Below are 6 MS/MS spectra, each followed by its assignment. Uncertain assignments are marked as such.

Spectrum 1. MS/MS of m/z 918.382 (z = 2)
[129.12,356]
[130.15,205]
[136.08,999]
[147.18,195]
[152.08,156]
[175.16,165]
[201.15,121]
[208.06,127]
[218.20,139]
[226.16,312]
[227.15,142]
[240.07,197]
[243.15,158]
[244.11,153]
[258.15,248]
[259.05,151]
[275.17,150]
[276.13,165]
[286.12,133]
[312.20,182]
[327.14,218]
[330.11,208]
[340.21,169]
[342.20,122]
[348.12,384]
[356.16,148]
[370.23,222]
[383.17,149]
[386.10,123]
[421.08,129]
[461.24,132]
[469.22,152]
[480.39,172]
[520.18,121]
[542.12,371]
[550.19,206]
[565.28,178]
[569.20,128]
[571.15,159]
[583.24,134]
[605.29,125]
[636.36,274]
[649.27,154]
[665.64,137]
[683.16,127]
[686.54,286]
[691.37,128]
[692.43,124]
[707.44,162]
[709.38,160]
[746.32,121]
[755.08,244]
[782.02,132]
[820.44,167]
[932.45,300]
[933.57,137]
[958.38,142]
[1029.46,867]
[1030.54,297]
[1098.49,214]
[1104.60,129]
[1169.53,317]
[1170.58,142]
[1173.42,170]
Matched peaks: {"y1": 175.16, "y5": 565.28, "y6": 636.36, "y7": 707.44, "y9": 932.45, "y10": 1029.46, "b4": 327.14, "b8": 569.20, "y2-H2O": 286.12, "y4-NH3": 461.24, "y11-H3PO4": 1098.49, "y12-H3PO4": 1169.53, "b10-H3PO4": 709.38, "a5": 356.16, "y9 iso1": 933.57, "y10 iso1": 1030.54, "y12-H3PO4 iso1": 1170.58}
Candidate peptides: {"GGDPGGGAAS[Phospho]PPQAASSSER": "very high"}
Mods: phosphorylation on S10; Share of listed intensity explained: 30%

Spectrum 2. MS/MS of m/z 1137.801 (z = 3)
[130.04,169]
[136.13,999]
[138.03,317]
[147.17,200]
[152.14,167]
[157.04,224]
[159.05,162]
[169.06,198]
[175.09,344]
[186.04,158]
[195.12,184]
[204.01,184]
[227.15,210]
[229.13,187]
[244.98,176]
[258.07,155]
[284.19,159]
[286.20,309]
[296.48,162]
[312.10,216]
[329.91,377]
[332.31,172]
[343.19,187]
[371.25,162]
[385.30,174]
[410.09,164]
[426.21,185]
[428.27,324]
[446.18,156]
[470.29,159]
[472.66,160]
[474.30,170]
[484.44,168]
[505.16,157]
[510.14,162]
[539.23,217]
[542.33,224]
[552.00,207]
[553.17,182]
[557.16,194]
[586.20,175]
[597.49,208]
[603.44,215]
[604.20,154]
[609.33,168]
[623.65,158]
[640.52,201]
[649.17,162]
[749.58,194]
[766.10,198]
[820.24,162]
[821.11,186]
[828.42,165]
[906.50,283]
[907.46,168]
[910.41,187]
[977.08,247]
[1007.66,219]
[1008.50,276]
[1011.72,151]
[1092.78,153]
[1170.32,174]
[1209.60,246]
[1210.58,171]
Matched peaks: no assignments
Candidate peptides: unidentified

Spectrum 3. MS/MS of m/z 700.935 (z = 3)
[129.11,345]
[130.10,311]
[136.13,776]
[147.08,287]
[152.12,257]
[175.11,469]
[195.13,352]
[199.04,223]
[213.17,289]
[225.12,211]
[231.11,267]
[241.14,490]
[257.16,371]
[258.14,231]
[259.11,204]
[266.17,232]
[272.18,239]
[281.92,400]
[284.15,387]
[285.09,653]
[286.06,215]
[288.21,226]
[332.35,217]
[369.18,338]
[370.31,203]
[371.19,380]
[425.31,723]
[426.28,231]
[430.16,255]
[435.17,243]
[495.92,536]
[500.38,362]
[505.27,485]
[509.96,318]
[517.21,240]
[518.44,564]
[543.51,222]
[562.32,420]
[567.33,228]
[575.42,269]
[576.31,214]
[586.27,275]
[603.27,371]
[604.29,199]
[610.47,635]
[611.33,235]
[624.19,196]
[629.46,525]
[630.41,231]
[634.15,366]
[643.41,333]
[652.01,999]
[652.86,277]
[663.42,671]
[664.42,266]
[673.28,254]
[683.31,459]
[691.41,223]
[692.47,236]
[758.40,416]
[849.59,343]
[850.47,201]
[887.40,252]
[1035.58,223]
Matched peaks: no assignments
Candidate peptides: unassigned

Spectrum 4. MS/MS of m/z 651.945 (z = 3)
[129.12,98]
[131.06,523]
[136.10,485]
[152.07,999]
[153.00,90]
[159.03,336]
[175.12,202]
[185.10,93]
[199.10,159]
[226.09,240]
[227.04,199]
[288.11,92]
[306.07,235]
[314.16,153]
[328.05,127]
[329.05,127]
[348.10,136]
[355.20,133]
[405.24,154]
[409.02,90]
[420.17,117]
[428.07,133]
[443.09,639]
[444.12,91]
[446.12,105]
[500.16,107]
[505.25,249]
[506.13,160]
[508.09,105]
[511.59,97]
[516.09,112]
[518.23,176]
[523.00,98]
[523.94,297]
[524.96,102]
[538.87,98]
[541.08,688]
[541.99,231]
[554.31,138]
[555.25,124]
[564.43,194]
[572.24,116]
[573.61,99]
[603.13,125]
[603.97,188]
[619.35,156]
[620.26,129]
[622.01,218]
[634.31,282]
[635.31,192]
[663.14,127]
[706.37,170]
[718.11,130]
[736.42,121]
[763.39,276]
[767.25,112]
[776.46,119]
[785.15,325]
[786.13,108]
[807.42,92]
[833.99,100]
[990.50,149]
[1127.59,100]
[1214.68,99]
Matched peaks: {"y1": 175.12, "y3": 405.24, "y4": 518.23, "y5": 619.35, "y6": 706.37, "y7": 807.42, "y14²⁺": 833.99, "b2": 159.03, "b3": 288.11, "y9-H3PO4": 990.50, "y10-H3PO4²⁺": 564.43, "y13-H3PO4²⁺": 736.42, "a2": 131.06, "y13²⁺ or y14-H3PO4²⁺": 785.15}
Candidate peptides: {"SAEPEQSHS[Phospho]NTSTLTER": "moderate", "SAEPEQSHSNT[Phospho]STLTER": "very low"}
The doubt is over which residue is modified.

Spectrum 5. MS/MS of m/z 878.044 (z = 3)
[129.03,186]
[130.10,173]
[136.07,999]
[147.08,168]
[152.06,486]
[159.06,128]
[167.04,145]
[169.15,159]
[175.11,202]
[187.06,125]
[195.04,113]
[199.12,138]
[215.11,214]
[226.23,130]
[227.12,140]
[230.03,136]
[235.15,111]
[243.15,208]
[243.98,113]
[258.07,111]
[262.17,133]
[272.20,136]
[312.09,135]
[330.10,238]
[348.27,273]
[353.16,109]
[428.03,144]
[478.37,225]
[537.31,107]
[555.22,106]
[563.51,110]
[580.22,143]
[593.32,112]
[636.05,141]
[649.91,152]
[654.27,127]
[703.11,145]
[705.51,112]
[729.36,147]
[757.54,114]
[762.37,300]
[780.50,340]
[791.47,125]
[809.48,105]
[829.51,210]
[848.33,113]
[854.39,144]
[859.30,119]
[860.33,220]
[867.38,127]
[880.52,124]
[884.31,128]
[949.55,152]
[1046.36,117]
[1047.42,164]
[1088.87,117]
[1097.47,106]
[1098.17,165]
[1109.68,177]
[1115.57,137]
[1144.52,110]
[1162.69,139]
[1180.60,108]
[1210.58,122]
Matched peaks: {"y1": 175.11, "y2": 262.17, "y4": 478.37, "y5": 593.32, "y9": 1047.42, "y10": 1144.52, "y13²⁺": 762.37, "b2": 243.15, "b6": 729.36, "b10": 1109.68, "y9-H3PO4": 949.55, "y10-H3PO4": 1046.36, "b22-H3PO4²⁺": 1180.60, "a2": 215.11, "b5-H2O or b10²⁺": 555.22, "y7 or b7-NH3": 809.48}
Candidate peptides: {"LETTQRPGPEVLS[Phospho]PAS[Phospho]SEDSESR": "low", "LETTQRPGPEVLS[Phospho]PASS[Phospho]EDSESR": "low"}
The doubt is over which residue is modified.

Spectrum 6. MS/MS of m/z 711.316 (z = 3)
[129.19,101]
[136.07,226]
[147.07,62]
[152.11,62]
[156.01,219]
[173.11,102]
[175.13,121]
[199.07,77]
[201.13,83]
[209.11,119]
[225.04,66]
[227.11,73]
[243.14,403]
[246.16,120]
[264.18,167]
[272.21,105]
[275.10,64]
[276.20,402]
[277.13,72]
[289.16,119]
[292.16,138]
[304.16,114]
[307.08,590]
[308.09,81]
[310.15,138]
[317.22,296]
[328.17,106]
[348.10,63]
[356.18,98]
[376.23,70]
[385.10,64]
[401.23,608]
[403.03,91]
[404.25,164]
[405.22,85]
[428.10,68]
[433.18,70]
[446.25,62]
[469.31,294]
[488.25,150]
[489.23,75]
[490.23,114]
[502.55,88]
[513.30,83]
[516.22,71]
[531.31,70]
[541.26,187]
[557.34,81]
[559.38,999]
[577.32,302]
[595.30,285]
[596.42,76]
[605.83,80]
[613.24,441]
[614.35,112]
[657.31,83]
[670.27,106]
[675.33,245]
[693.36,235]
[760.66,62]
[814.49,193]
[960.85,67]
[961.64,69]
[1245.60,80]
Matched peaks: no assignments
Candidate peptides: unidentified

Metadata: The sample was sourced from Mus musculus. For these measurements the instrument was Orbitrap Fusion Lumos. Fragment masses are of low resolution, good to about 0.5 m/z.